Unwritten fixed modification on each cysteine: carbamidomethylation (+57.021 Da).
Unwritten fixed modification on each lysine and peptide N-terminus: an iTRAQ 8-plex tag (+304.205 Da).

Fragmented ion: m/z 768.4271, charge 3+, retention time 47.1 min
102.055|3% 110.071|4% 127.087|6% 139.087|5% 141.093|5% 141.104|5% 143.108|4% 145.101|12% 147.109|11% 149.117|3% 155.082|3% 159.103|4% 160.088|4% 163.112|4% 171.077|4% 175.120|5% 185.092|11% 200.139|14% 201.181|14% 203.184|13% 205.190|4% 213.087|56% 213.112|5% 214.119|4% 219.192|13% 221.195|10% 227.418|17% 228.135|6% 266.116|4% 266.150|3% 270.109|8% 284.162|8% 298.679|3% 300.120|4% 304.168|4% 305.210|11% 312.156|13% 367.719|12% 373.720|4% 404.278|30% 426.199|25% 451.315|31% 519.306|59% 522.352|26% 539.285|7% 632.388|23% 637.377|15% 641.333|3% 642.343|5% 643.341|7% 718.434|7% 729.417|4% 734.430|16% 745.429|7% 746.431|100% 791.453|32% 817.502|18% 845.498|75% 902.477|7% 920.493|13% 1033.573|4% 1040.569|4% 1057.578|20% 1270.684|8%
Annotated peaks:
451.315	y1 +K
522.352	y2 +A
637.377	y3 +D
734.430	y4 +P
367.719	y4(2+)
791.453	y5 +G
920.493	y6 +E
1033.573	y7 +I
404.278	b1 +V
519.306	b2 +D
632.388	b3 +I
746.431	b4 +N
845.498	b5 +V
1057.578	b7 +PD
1270.684	b9 +VN
902.477	y6-H2O
718.434	a4
817.502	a5
127.087	int. GP-CO
155.082	int. GP
185.092	int. PD-CO
200.139	int. IN-CO
213.087	int. PD
214.119	int. NV
228.135	int. IN
312.156	int. VPD
102.055	imm E
305.210	tag ion
Match: VDINVPDVNIEGPDAK
Conf.: 0.99
Formula: C87[13C]14H167N25[15N]2O33 | Calculated mass: 2302.2630 Da | Precursor mass error: -1.5 ppm | Explained intensity: 72% | Bonds covered: 13 of 15

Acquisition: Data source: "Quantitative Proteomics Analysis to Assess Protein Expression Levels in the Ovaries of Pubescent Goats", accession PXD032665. Organism: Capra hircus. The sample: strain: Anhui white goat; material: ovary; itraq mix: prepubertal and pubertal ovaries. The digesting enzyme was trypsin. The mass spectrometer used for acquisition was Q Exactive HF.